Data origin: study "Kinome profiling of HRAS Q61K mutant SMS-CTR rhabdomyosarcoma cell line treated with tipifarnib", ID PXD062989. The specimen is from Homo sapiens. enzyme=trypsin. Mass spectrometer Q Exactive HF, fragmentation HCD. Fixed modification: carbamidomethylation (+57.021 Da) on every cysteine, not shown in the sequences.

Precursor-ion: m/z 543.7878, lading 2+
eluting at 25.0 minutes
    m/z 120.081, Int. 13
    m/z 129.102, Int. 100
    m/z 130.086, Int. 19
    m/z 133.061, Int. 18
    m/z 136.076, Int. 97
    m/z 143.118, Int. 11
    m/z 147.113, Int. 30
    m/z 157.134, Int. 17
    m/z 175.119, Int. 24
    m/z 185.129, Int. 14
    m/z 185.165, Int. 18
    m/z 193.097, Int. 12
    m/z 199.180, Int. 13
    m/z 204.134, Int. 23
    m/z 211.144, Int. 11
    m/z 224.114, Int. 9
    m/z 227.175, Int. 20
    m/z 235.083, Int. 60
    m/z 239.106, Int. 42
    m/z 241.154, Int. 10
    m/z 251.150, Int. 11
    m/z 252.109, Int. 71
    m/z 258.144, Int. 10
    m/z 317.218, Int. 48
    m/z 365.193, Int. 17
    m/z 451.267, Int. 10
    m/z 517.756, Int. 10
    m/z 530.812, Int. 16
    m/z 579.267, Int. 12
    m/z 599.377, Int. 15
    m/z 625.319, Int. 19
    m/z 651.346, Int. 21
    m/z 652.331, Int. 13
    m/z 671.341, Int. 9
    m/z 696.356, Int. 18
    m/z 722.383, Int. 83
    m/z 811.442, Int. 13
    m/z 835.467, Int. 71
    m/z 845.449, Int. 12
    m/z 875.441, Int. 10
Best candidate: NHLAAELYR (prob. 99%)
Modifications: none
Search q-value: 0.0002
From protein: Exportin-1 (XPO1, O14980)
Protein positions: 374-382
Organism: Homo sapiens
Measured neutral mass: 1085.561 Da
Cleavage: one end was not made by the enzyme
Ions assigned:
mz,ion
136.076,imm Y
157.134,internal LA-CO
175.119,y1
185.129,internal LA
224.114,a2
235.083,b2-NH3
251.150,internal HL
252.109,b2
365.193,b3
451.267,y3
651.346,y5
722.383,y6
835.467,y7